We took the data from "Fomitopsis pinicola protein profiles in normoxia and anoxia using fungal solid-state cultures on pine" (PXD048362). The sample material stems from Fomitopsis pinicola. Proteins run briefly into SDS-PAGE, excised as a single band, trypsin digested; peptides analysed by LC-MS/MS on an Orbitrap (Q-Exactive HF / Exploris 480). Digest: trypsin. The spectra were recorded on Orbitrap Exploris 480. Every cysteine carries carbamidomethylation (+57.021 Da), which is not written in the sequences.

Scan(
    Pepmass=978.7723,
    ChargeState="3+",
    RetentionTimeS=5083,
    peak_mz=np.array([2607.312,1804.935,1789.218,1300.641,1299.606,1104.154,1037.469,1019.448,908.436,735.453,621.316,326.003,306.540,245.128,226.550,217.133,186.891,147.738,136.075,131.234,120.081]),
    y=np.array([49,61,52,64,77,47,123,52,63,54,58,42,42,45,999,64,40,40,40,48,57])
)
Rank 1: ASPFPEDDKM(ox)WTDVYVEGTEPAFMR
Conf.: weak
Precursor neutral mass: 2933.295 Da
Marked peaks: {"120.081": "F immonium", "136.075": "Y immonium", "621.316": "y5", "908.436": "y8", "1019.448": "y9-H2O", "1037.469": "y9", "1299.606": "y11"}